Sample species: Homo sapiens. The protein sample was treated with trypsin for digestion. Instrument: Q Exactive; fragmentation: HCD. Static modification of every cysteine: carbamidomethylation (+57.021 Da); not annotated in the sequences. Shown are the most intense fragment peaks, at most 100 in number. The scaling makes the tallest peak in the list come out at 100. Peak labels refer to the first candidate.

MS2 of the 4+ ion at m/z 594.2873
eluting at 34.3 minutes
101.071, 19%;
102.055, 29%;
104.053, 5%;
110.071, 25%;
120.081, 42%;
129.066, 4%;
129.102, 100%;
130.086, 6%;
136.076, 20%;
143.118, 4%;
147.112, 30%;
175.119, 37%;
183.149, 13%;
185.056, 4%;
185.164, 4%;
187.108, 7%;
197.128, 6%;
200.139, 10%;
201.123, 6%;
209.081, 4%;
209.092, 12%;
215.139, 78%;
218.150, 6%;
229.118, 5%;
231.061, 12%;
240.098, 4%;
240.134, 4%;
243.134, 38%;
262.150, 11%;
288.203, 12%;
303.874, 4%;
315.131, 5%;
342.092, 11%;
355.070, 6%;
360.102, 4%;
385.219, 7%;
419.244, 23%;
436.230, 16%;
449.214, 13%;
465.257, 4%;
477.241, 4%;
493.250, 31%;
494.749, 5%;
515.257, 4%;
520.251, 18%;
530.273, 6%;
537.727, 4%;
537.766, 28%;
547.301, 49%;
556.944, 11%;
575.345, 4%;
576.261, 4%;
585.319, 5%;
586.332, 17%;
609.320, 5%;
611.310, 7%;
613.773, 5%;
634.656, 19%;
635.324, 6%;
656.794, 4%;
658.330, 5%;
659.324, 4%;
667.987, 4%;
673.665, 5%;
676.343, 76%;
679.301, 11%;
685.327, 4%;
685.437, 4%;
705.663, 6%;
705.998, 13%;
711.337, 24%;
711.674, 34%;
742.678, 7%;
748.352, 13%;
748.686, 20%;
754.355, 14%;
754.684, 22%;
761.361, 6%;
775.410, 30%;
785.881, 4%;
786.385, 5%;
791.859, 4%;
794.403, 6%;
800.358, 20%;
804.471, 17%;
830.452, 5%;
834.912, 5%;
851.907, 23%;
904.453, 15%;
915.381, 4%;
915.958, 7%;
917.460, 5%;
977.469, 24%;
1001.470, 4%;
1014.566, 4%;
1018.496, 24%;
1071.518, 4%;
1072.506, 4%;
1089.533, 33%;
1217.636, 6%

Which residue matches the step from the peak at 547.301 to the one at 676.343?
The interval measures 129.042 and matches glutamate (E), residue mass 129.043.

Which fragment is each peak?
175.12 is y1; 288.20 is y2; 419.24 is y3; 547.30 is y4; 676.34 is y5; 775.41 is y6; 904.45 is y7; 1018.50 is y8; 1089.53 is y9; 1217.64 is y10; 609.32 is y10 2+; 794.40 is y13 2+; 851.91 is y14 2+; 915.96 is y15 2+; 634.66 is y16 3+; 711.34 is y18 3+; 754.36 is y19 3+; 243.13 is b2; 800.36 is b14 2+; 530.27 is y4-NH3; 658.33 is y5-H2O; 1001.47 is y8-NH3; 1071.52 is y9-H2O; 1072.51 is y9-NH3; 785.88 is y13-NH3 2+; 791.86 is b14-NH3 2+; 215.14 is a2; 200.14 is int(AK); 201.12 is int(EV-CO); 229.12 is int(EV); 231.06 is int(DD); 315.13 is int(ANE); 342.09 is int(EDD-H2O); 360.10 is int(EDD); 385.22 is int(QQK); 101.07 is immonium Q; 102.06 is immonium E; 104.05 is immonium M; 711.67 is y18 3+ M+1; 754.68 is y19 3+ M+1; 786.39 is y13-NH3 2+ M+1

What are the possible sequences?
LEDDAKDNQQKANEVEQMIR (confident)

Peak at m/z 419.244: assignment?
The ion observed at m/z 419.244 is y3. It represents the last 3 residues (MIR), charge 1+.

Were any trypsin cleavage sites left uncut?
2, C-terminal to K6 and K11.

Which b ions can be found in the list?
b2 and b14.